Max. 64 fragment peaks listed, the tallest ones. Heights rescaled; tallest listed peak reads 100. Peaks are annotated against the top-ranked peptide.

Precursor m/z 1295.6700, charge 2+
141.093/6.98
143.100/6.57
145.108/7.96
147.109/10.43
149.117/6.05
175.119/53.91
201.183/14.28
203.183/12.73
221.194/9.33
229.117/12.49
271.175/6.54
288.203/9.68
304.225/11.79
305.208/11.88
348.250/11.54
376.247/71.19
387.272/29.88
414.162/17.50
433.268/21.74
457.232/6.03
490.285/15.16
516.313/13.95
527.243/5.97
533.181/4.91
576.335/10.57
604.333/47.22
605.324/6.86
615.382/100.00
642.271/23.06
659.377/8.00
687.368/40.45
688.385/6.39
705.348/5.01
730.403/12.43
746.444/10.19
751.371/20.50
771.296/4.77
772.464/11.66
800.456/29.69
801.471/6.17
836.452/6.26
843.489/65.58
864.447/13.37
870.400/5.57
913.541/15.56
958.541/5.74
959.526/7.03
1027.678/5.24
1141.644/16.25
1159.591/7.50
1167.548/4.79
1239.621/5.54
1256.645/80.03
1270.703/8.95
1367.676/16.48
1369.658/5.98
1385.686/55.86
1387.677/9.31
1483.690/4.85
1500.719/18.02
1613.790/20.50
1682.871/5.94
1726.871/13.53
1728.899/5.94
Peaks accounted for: 175.119: y1; 288.203: y2; 387.272: y3; 516.313: y4; 615.382: y5; 730.403: y6; 843.489: y7; 1159.591: y10; 1256.645: y11; 1385.686: y12; 1500.719: y13; 1613.790: y14; 1726.871: y15; 376.247: b1; 433.268: b2; 490.285: b3; 604.333: b4; 751.371: b5; 864.447: b6; 271.175: y2-NH3; 1239.621: y11-NH3; 1367.676: y12-H2O; 1483.690: y13-NH3; 687.368: b5-CH4SO; 800.456: b6-CH4SO; 913.541: b7-CH4SO; 959.526: b7-H2O; 1141.644: b9-CH4SO; 348.250: a1; 576.335: a4; 836.452: a6; 229.117: internal LD; 414.162: internal PSND; 527.243: internal PSNDL; 642.271: internal PSNDLD
Proposed peptide: [iTRAQ8plex]-AGGNM[Oxidation]IILDEPSNDLDVEVLR
Probability: 0.99
Elemental formula: C103[13C]7H184N29[15N]O39S | Mass error: -0.3 ppm | Intensity explained: 80% | Bond coverage: 18 of 20 | Protein: ABC transporter domain-containing protein (PHATRDRAFT_41857, B7FUW2) | Position in protein: 453-473 | Protein's organism: Phaeodactylum tricornutum

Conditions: Origin (species): Phaeodactylum tricornutum. The sample: material: cells. The enzyme used for digestion was trypsin. Note that the instrument was LTQ Orbitrap Velos.